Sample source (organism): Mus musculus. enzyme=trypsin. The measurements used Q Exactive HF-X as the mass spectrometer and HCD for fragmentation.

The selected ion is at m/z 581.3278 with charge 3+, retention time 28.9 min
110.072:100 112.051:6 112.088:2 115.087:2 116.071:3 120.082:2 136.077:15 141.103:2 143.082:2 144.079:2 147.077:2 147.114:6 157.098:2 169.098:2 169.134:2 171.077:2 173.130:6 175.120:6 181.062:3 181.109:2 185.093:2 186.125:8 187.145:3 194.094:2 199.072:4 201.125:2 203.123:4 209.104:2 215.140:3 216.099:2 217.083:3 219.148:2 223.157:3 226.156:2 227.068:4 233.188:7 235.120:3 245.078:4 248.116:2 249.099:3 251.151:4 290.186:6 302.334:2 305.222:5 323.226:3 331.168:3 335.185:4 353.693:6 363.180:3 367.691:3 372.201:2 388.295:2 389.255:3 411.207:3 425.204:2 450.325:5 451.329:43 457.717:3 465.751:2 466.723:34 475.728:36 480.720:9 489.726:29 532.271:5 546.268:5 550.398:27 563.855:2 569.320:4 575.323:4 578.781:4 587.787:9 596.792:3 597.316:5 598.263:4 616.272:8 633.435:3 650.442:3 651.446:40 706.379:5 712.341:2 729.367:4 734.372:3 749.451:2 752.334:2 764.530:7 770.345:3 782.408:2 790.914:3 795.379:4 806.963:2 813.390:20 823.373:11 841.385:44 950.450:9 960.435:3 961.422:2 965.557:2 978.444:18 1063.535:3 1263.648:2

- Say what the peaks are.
  imm(H) = 110.072; imm(R-NH3) = 112.088; TV-CO internal = 173.130; AH-CO internal = 181.109; LT-CO internal = 187.145; TV internal = 201.125; AH internal = 209.104; LT internal = 215.140; SQ internal = 216.099; a(2) = 217.083; HL-CO internal = 223.157; b(2)-H2O = 227.068; b(2) = 245.078; HL internal = 251.151; PGAH internal = 363.180; SQR internal = 372.201; y(1) = 451.329; b(9)-H2O^2 = 480.720; b(9)^2 = 489.726; b(10)^2 = 546.268; y(2) = 550.398; y(8)^2 = 563.855; p-H2O^3 = 575.323; b(11)-H2O^2 = 587.787; b(11)^2 = 596.792; b(5)-H2O = 598.263; b(5) = 616.272; y(3)-H2O = 633.435; y(3) = 651.446; y(11)^2 = 749.451; b(7)-H2O = 752.334; y(4) = 764.530; b(7) = 770.345; y(12)^2 = 806.963; a(8) = 813.390; b(8)-H2O = 823.373; b(8) = 841.385; a(9) = 950.450; b(9)-H2O = 960.435; b(9)-NH3 = 961.422; b(9) = 978.444

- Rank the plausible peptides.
    EDSQRPGAHLTVK[+304.2071]	0.99

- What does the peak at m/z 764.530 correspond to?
  What appears at m/z 764.530 is y(4), namely the last 4 residues (LTVK), charge 1+.

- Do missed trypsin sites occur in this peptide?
  Missed cleavages: none.

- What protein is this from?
  Heterogeneous nuclear ribonucleoprotein A1 (Hnrnpa1, P49312), residues 93 to 105.

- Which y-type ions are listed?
  y1, y2, y3, y4, y8, y11 and y12.